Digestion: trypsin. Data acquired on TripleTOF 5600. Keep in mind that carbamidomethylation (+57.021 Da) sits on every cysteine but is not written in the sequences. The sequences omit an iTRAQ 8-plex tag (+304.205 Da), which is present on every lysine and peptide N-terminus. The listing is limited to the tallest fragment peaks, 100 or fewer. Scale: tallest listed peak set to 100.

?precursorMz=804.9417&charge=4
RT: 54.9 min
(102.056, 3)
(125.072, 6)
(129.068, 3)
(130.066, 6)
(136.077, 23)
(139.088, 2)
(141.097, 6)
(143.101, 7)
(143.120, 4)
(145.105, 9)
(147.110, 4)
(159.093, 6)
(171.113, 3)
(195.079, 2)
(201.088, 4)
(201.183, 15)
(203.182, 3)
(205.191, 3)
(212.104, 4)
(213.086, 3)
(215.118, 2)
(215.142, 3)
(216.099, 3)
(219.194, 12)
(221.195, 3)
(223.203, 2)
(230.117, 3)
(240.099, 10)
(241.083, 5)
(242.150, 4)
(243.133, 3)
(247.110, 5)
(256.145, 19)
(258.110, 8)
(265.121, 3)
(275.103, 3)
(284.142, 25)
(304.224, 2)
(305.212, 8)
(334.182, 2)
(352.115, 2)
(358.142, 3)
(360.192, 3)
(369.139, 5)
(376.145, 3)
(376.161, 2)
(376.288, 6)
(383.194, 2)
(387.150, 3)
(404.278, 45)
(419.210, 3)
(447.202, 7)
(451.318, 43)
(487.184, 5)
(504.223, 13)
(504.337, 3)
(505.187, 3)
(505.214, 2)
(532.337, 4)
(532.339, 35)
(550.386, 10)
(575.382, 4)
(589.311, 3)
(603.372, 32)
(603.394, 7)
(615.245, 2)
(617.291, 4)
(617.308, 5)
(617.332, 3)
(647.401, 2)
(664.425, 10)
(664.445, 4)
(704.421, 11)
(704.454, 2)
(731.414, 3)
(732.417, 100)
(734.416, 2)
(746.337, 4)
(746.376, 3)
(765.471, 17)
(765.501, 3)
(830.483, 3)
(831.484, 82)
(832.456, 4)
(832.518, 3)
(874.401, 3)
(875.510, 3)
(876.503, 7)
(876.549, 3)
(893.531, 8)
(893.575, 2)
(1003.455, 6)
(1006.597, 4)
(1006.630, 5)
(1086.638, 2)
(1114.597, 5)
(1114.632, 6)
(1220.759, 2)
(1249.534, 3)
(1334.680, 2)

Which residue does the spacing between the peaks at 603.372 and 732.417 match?
Observed difference: 129.045. Matching residue: glutamate (E). Residue mass: 129.043.

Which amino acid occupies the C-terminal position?
Lysine, written K.

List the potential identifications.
{"VQAEVPWYGIEQEYTLLQTNVK": "confident"}

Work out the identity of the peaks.
732.417 b(4) | 831.484 b(5) | 404.278 b(1) | 451.318 y(1) | 532.339 b(2) | 603.372 b(3) | 136.077 imm. Y | 765.471 y(4) | 504.223 int. PWYG | 704.421 a(4) | 664.425 y(3) | 240.099 int. EQ-H2O | 550.386 y(2) | 305.212 whole tag | 893.531 y(5) | 258.110 int. EQ | 876.503 y(5)-NH3 | 447.202 int. PWY | 159.093 imm. W | 376.288 a(1) | 1114.632 b(7) | 617.308 int. PWYGI | 1006.630 y(6) | 369.139 int. EQE-H2O | 575.382 a(3) | 201.088 int. AE | 242.150 int. LQ | 216.099 int. TN | 875.510 y(5)-H2O | 102.056 imm. E | 243.133 int. IE | 504.337 a(2) | 171.113 int. GI | 387.150 int. EQE | 647.401 y(3)-NH3 | 1220.759 y(8) | 1334.680 b(9)

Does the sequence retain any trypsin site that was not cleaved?
There are none.

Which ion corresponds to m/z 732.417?
The annotation at m/z 732.417 is b(4), which stands for the first 4 residues (VQAE), charge 1+.

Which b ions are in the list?
b1, b2, b3, b4, b5, b7 and b9.

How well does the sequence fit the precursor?
The expected m/z is 804.9405, making the error +1.5 ppm.